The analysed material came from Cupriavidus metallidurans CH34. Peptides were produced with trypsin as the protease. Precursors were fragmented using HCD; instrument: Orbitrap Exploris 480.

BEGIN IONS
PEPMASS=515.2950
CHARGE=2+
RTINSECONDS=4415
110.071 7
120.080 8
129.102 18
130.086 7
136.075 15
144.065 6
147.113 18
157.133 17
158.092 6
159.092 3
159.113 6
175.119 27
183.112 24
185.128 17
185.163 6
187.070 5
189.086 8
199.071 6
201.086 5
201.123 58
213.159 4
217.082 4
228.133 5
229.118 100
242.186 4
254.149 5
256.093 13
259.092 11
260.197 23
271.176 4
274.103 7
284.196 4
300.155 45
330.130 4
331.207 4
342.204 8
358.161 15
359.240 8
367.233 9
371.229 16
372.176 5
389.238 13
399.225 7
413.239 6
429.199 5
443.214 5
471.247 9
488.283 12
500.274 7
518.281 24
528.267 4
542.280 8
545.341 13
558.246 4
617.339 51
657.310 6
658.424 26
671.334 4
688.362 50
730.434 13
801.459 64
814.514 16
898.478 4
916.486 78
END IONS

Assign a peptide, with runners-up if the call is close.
{"IDALVEELK": "secure, 99%"}

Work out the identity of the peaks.
129.10 y1-H2O, 130.09 y1-NH3, 147.11 y1, 157.13 internal AL-CO, 185.13 internal AL, 185.16 internal LV-CO, 187.07 internal DA, 201.12 a2, 213.16 internal LV, 229.12 b2, 242.19 y2-H2O, 259.09 internal EE, 260.20 y2, 284.20 internal ALV, 300.16 b3, 358.16 internal VEE, 371.23 y3-H2O, 372.18 internal EEL, 389.24 y3, 399.23 internal DALV, 413.24 b4, 471.25 internal LVEE, 500.27 y4-H2O, 518.28 y4, 730.43 y6
Likely also present: IDIAEELAR, 2+, precursor 515.28. Ions: 175.12 y1, 342.20 b3, 359.24 y3, 488.28 y4, 542.28 b5, 688.36 y6